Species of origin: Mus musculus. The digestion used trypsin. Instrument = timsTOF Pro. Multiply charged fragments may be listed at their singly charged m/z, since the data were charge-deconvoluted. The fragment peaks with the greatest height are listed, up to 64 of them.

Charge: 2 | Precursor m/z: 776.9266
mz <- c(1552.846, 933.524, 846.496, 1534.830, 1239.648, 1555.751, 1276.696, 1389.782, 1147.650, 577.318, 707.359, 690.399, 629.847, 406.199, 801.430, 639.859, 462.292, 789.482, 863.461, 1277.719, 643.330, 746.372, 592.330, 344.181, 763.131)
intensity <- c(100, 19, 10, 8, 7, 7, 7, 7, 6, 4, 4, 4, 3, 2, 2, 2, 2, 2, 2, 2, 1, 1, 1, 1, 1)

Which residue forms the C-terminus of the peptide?
K (lysine).

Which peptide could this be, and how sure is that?
YLEK(+86.04)SGVLDTLTK (prob. 0.90)

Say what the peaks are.
- 406.20: b_3
- 462.29: y_4
- 577.32: y_5
- 629.85: y_11-H2O²⁺
- 690.40: y_6
- 707.36: b_5
- 746.37: b_6-H2O
- 789.48: y_7
- 846.50: y_8
- 863.46: b_7
- 933.52: y_9
- 1147.65: y_10
- 1276.70: y_11
- 1389.78: y_12
- 1552.85: precursor

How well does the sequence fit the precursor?
The computed m/z is 776.9271; the error is therefore -0.6 ppm.